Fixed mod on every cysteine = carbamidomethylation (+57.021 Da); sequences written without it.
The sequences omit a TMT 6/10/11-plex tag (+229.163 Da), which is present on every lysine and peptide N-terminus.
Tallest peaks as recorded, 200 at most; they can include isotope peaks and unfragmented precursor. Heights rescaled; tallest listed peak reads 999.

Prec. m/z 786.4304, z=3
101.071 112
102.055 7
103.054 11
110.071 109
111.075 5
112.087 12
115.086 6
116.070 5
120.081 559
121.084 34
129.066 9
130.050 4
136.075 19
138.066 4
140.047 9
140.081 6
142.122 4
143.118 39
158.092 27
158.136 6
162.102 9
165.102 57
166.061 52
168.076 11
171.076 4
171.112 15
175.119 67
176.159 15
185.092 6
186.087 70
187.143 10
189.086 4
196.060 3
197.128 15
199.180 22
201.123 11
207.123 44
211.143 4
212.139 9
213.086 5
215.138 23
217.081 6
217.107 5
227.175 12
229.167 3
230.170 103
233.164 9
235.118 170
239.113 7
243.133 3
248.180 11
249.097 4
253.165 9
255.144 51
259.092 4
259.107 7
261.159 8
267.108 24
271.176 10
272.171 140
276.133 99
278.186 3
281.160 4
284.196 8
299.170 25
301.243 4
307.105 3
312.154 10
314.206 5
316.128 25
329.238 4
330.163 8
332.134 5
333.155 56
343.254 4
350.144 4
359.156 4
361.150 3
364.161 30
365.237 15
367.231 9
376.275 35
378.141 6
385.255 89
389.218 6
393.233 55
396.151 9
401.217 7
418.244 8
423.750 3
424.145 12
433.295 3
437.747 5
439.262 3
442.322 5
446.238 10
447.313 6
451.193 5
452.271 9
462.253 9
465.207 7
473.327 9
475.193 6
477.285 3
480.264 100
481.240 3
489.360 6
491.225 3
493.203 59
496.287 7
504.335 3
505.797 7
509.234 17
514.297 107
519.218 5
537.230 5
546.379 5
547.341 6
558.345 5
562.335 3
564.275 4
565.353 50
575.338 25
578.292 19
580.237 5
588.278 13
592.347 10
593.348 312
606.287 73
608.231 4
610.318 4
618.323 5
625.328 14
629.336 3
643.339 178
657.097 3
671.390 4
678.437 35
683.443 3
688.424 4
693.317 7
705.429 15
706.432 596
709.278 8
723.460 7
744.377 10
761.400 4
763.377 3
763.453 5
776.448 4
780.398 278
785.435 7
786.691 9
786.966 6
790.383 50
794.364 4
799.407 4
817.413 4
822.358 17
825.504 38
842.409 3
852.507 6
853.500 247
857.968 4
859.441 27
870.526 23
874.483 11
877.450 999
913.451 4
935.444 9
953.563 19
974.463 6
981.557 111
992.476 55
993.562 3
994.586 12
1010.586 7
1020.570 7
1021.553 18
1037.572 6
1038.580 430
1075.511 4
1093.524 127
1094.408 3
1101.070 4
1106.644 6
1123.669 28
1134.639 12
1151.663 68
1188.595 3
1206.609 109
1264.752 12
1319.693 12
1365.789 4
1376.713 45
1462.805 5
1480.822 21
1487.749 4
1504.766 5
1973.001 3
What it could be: {"YSLLFQGIITDPHEEIPR": "near certain, 99%"}
Modified residues: only the fixed ones
Error: +2.7 ppm
Intensity explained: 89%
From protein: Myosin motor domain-containing protein (NEMVEDRAFT_v1g112613, A7SBQ9)
Position in protein: 728-745
Observed mass: 2356.269 Da
Order not fixed by the main ion series: none
Peak identities:
* 877.450 = y7
* 706.432 = b4
* 120.081 = immonium F
* 1038.580 = b7
* 593.348 = b3
* 780.398 = y6
* 853.500 = b5
* 643.339 = y5
* 235.118 = int. PH
* 272.171 = y2
* 1093.524 = y9
* 101.071 = immonium Q
* 981.557 = b6
* 1206.609 = y10
* 110.071 = immonium H
* 514.297 = y4
* 230.170 = intact tag
* 480.264 = b2
* 276.133 = int. FQ
* 385.255 = y3
* 606.287 = int. PHEEI
* 186.087 = int. QG
* 1151.663 = b8
* 175.119 = y1
* 493.203 = int. PHEE
* 333.155 = int. FQG
* 393.233 = b1
* 992.476 = y8
* 255.144 = y2-NH3
* 565.353 = a3
* 1376.713 = y12
* 207.123 = int. PH-CO
* 143.118 = int. GI-CO
* 825.504 = a5
* 678.437 = a4
* 121.084 = immonium F iso1
* 364.161 = int. PHE
* 1123.669 = a8
* 859.441 = y7-H2O
* 158.092 = y1-NH3
* 299.170 = int. QGI
* 575.338 = b3-H2O
* 267.108 = int. HE
* 215.138 = int. IT
* 199.180 = int. LL-CO
* 1480.822 = b11
* 953.563 = a6
* 136.075 = immonium Y
* 1021.553 = b7-NH3
* 509.234 = int. HEEI
* 365.237 = a1
* 197.128 = int. IT-H2O
* 171.112 = int. GI
* 625.328 = y5-H2O
* 1319.693 = y11
* 1134.639 = b8-NH3
* 1264.752 = b9
* 112.087 = immonium R-NH3
* 227.175 = int. LL
* 201.123 = int. SL
* 187.143 = int. IT-CO
* 744.377 = y13-NH3++
* 446.238 = int. LFQG
* 312.154 = int. ITD-H2O
* 396.151 = int. HEE
* 233.164 = int. LF-CO
* 462.253 = b2-H2O
* 452.271 = a2
* 261.159 = int. LF
* 284.196 = int. GII
* 330.163 = int. ITD
* 102.055 = immonium E
* 1020.570 = b7-H2O
* 496.287 = y4-H2O
* 239.113 = int. HE-CO
* 1010.586 = a7
* 217.081 = int. TD
* 974.463 = y8-H2O
* 378.141 = int. HEE-H2O
* 389.218 = int. LFQ
* 185.092 = int. DP-CO
* 111.075 = immonium H iso1
* 451.193 = int. TDPH
* 213.086 = int. DP
* 314.206 = int. SLL
* 1462.805 = b11-H2O
* 1504.766 = y13
* 350.144 = int. DPH
* 817.413 = y14-H2O++
* 1075.511 = y9-H2O
* 688.424 = b4-H2O
* 249.097 = int. HE-H2O
* 189.086 = int. TD-CO
* 1487.749 = y13-NH3
* 1365.789 = b10
* 259.092 = int. EE
* 857.968 = b13++
* 211.143 = int. IP
* 243.133 = int. EI
* 763.377 = y6-NH3
* 1188.595 = y10-H2O
* 1973.001 = b15

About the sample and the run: The sample material stems from Nematostella vectensis. The sample: material: decellularized mesoglea (extracellular matrix). Proteins were cut into peptides with trypsin. Instrument | Q Exactive.